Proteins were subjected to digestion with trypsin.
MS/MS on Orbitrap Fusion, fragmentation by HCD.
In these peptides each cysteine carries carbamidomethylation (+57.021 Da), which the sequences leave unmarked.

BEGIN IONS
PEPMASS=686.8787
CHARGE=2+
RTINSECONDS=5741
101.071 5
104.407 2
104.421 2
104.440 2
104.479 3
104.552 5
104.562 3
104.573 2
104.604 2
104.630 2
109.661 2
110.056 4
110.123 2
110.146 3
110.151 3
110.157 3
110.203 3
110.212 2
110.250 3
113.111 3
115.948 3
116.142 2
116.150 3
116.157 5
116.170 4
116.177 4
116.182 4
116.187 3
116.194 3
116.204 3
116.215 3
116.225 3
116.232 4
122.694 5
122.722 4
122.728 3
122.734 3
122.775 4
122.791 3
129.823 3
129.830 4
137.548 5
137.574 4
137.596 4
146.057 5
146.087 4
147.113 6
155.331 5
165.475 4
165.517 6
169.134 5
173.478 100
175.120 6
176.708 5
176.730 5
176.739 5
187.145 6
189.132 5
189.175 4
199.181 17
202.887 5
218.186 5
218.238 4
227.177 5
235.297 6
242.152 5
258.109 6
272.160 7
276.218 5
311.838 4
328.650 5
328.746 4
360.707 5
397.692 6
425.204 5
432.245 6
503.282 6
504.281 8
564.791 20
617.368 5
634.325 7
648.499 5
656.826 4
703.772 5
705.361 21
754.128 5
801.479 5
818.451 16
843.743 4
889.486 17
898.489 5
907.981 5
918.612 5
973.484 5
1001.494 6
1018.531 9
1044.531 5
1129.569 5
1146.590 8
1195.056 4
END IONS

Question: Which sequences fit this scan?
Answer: LLQEALAMAEGVK
Posterior probability: 99%

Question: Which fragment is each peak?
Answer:
101.071  immonium Q
147.113  y1
199.181  a2
227.177  b2
258.109  internal AEG
432.245  y4
503.282  y5
564.791  y11-18^2
634.325  y6
705.361  y7
818.451  y8
889.486  y9
1001.494  y10-17
1018.531  y10
1129.569  y11-17
1146.590  y11

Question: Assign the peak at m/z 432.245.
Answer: Assignment for m/z 432.245: y4, i.e. the last 4 residues (EGVK), charge 1+.

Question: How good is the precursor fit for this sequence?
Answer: The mass error is -0.2 ppm, as the calculated m/z is 686.8789.

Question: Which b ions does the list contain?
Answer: b2.

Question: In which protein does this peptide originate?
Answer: Sigma-54 dependent transcriptional regulator (DVU_2894, Q727G1), residues 312 to 324.